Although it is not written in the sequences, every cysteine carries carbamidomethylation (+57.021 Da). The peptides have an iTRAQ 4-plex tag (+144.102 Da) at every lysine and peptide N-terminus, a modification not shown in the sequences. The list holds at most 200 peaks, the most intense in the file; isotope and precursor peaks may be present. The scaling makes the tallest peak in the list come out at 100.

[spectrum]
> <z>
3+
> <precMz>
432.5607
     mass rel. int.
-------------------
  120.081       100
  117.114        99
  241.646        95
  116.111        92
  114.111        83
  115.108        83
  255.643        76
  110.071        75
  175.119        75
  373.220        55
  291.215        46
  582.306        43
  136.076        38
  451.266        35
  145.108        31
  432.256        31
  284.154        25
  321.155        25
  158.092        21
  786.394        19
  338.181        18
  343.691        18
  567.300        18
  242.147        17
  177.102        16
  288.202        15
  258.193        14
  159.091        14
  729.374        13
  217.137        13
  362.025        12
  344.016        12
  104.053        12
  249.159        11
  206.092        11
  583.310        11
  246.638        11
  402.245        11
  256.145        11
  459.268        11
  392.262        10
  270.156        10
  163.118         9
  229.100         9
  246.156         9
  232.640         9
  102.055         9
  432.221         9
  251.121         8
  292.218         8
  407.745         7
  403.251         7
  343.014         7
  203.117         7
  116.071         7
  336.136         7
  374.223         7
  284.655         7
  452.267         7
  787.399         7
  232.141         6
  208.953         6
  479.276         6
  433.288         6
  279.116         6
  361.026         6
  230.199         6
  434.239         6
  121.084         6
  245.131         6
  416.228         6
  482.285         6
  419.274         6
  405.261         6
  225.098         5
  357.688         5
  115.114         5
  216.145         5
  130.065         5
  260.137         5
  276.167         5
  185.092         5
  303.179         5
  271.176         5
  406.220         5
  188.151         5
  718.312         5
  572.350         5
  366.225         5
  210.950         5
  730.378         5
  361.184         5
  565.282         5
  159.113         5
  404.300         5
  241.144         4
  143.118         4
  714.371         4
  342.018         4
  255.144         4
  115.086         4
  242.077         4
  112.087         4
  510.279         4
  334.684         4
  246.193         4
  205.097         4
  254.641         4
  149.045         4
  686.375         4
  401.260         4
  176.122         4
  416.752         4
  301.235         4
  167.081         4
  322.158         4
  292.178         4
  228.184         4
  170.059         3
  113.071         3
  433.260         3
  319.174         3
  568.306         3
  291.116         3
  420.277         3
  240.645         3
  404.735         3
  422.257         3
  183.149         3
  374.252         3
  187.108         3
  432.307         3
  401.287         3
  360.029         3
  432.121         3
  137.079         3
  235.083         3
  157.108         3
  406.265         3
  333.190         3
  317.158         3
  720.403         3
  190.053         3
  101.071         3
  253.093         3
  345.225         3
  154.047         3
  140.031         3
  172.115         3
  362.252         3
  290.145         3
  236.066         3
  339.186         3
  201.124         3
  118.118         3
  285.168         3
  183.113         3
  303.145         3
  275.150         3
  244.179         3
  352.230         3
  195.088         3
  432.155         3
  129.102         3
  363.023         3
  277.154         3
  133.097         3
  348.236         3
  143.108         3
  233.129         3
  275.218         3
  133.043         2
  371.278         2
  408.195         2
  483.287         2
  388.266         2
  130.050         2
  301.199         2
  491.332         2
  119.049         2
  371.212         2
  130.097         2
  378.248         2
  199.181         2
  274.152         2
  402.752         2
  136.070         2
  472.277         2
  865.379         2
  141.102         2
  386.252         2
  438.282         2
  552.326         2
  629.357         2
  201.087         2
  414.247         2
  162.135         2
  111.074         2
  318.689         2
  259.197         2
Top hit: LDHGFMLYR (99%)
Mods: only the fixed ones
Molecular formula: C57[13C]3H90N15[15N]O14S
Theoretical neutral mass: 1294.6614 Da
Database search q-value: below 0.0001
Taxon: Mus musculus
Precursor neutral mass: 1294.660 Da
Order not shown by the fragments: none
Labelled peaks: y1 = 175.12, y2 = 338.18, y3 = 451.27, y4 = 582.31, y5 = 729.37, y6 = 786.39, b1 = 258.19, b2 = 373.22, b3 = 510.28, b3 2+ = 255.64, b4 = 567.30, b4 2+ = 284.15, b5 = 714.37, b5 2+ = 357.69, y1-H2O = 157.11, y1-NH3 = 158.09, y2-NH3 = 321.16, y3-NH3 = 434.24, y4-NH3 = 565.28, b3-H2O 2+ = 246.64, b4-H2O 2+ = 275.15, a1 = 230.20, a2 = 345.23, a3 = 482.29, a5 = 686.38, int. GF-CO = 177.10, int. HG = 195.09, int. GF = 205.10, int. ML-CO = 217.14, int. DH-CO = 225.10, int. ML = 245.13, int. LY-CO = 249.16, int. FM-CO = 251.12, int. DH = 253.09, int. LY = 277.15, int. FM = 279.12, int. GFM = 336.14, int. MLY = 408.20, imm(M) = 104.05, imm(H) = 110.07, imm(R-NH3) = 112.09, imm(F) = 120.08, imm(Y) = 136.08, tag ion = 145.11, tag reporter = 114.11, tag reporter = 115.11, tag reporter = 115.11, tag reporter = 116.11, tag reporter = 117.11, imm(H) iso1 = 111.07, tag reporter iso1 = 118.12, imm(F) iso1 = 121.08, imm(Y) iso1 = 137.08, y1 iso1 = 176.12, b3 2+ iso1 = 256.15, b1 iso1 = 259.20, b4 2+ iso1 = 284.66, y2-NH3 iso1 = 322.16, y2 iso1 = 339.19, b2 iso1 = 374.22, y3 iso1 = 452.27, a3 iso1 = 483.29, b4 iso1 = 568.31, y4 iso1 = 583.31, y5 iso1 = 730.38, y6 iso1 = 787.40

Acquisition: Sample: Mus musculus. Conditions of this sample: material: sperm; itraq mix: Cmtm4 knockout and wild type. Digestion was done with trypsin. Instrument | Q Exactive.